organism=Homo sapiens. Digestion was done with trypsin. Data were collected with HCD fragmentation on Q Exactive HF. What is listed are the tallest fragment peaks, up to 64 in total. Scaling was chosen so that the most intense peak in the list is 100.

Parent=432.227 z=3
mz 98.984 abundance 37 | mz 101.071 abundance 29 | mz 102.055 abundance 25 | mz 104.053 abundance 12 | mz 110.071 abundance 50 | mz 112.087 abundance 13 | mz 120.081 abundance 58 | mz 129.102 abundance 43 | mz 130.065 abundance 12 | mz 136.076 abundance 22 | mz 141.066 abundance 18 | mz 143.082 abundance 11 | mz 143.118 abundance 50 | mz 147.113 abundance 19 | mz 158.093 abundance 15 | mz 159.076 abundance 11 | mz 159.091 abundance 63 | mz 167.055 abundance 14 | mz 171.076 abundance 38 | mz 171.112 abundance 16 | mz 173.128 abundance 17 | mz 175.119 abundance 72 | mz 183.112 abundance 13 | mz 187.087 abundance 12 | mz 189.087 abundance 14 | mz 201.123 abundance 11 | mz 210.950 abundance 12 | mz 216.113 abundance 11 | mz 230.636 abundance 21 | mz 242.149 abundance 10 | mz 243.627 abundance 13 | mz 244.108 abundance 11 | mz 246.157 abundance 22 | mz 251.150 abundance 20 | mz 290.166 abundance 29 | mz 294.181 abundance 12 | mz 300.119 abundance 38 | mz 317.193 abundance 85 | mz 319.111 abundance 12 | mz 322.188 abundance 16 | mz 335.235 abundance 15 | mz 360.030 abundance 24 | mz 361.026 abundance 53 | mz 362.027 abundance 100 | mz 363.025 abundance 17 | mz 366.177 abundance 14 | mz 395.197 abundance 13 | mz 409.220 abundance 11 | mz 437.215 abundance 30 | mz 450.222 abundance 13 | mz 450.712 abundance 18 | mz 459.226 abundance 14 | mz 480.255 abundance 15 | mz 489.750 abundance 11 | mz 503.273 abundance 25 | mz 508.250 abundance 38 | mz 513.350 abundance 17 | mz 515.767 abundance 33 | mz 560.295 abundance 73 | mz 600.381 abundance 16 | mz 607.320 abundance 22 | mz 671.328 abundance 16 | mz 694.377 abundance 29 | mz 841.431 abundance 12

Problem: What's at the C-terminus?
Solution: It is arginine (R).

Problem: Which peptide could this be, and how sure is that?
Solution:
1) ADLHAVQGWAAR (confidence 0.99)

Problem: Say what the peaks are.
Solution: y3 (317.193), y5 (560.295), y1 (175.119), immonium W (159.091), immonium H (110.071), b5 (508.250), b4 (437.215), immonium Q (101.071), y4 (503.273), y2 (246.157), b6 (607.320), y6-NH3 (671.328), internal LHA (322.188), a5 (480.255), y1-NH3 (158.093), internal DLH (366.177), immonium R-NH3 (112.087), y4-NH3^2 (243.627), y8-NH3 (841.431), a2 (159.076), a4 (409.220)